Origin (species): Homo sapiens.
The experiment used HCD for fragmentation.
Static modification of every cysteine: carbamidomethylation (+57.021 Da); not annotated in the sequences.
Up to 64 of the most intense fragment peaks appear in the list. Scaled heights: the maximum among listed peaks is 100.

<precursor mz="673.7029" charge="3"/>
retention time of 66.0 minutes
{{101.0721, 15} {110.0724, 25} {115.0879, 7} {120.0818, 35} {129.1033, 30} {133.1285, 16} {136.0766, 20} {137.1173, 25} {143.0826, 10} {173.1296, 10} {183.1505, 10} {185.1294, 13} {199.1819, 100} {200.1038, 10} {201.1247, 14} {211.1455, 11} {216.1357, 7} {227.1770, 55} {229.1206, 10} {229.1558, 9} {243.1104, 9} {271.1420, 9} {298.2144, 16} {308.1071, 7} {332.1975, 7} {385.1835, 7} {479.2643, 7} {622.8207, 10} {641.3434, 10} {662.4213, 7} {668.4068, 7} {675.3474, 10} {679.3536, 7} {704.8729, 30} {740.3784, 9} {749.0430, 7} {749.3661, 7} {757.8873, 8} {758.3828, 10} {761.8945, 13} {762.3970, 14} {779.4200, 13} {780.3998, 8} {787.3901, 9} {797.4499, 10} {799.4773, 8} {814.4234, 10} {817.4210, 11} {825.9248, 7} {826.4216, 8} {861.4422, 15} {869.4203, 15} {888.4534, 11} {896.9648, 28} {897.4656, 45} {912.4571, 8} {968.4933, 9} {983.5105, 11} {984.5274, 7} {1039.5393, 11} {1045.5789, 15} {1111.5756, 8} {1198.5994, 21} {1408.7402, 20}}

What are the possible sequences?
- LLAAQNPLSQADRPHQLF 99%

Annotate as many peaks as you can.
101.0721 is immonium Q, 110.0724 is immonium H, 115.0879 is internal-AA-CO, 120.0818 is immonium F, 143.0826 is internal-AA, 173.1296 is internal-LS-CO, 183.1505 is internal-PL-CO, 185.1294 is internal-LA, 199.1819 is a2, 200.1038 is internal-AQ, 201.1247 is internal-LS, 211.1455 is internal-PL, 227.1770 is b2, 243.1104 is internal-QN, 271.1420 is internal-AAQ, 298.2144 is b3, 385.1835 is internal-AAQN, 641.3434 is y5, 704.8729 is y12^2+, 761.8945 is y13^2+, 762.3970 is y13^2+ 13C, 797.4499 is y6, 817.4210 is y14-NH3^2+, 825.9248 is y14^2+, 826.4216 is y14^2+ 13C, 861.4422 is y15^2+, 888.4534 is y16-NH3^2+, 896.9648 is y16^2+, 897.4656 is y16^2+ 13C, 983.5105 is y8, 1111.5756 is y9, 1198.5994 is y10, 1408.7402 is y12

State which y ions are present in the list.
y5, y6, y8, y9, y10, y12, y13, y14, y15 and y16.

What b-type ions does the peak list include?
b2 and b3.